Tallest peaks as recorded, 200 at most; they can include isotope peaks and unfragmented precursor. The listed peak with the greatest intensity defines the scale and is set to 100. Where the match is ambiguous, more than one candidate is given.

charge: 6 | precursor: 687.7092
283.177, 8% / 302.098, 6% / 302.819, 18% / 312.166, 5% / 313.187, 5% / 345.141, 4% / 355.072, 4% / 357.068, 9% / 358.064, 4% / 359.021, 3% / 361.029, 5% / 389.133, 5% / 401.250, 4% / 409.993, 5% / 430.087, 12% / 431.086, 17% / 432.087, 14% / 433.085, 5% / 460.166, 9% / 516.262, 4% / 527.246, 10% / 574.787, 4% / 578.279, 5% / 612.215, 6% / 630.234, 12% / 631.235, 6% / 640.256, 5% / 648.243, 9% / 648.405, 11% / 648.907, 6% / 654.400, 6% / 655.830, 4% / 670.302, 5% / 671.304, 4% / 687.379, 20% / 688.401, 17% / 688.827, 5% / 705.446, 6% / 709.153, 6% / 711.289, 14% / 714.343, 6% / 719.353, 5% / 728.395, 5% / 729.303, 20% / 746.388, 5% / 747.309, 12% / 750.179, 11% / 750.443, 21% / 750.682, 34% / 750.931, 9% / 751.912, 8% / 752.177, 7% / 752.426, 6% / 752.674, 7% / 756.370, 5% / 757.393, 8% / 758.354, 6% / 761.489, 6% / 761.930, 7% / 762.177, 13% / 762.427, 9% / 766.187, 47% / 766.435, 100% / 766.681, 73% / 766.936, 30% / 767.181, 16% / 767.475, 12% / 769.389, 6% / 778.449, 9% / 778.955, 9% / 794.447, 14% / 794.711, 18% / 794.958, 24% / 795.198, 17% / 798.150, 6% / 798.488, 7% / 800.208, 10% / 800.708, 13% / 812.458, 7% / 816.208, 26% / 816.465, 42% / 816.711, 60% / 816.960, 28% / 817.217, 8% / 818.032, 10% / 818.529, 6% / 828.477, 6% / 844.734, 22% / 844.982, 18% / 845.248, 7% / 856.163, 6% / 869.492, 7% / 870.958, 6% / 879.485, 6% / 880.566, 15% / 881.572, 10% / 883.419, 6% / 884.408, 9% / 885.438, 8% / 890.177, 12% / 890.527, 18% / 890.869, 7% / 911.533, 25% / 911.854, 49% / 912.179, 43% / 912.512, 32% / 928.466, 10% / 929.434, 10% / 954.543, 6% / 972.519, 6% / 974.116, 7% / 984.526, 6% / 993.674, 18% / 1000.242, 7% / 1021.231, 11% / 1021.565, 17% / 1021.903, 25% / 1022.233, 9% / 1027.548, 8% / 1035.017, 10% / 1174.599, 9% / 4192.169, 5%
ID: ASDADSTVLSIGGSKPEDM[+15.9949]LWFHRALTLLIILRHLTK
Conf.: very likely
Theoretical neutral mass: 4120.2143 Da
Precursor error: -0.7 ppm
Share of listed intensity explained: 16%
From protein: HECT domain E3 ubiquitin protein ligase 4 (Hectd4, E9Q2E4)
Location: 3334-3370
Taxon: Mus musculus
Precursor neutral mass: 4120.212 Da
Peak labels:
345.141 b4
460.166 b5
630.234 b7-H2O
631.235 b7-H2O iso1
648.243 b7
654.400 y5
729.303 b8-H2O
747.309 b8
750.443 y6-NH3
767.475 y6
880.566 y7
881.572 y7 iso1
911.533 y22(3+)
929.434 b10-H2O
993.674 y8
1021.231 y26(3+)
1021.565 y26(3+) iso1
1021.903 y26(3+) iso2
1022.233 y26(3+) iso3

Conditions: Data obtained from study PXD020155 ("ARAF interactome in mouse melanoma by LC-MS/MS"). Taxonomy: Mus musculus. Recorded for this sample: strain: NRAS-mutated mouse melanoma cells; material: cultured melanoma cells; medium: HAM F-12 with 10% fetal bovine serum; extract: anti-ARAF immunoprecipitation, on-bead tryptic digest. Proteins were cut into peptides with trypsin. The spectra come from Q Exactive HF-X, and fragmentation was by HCD.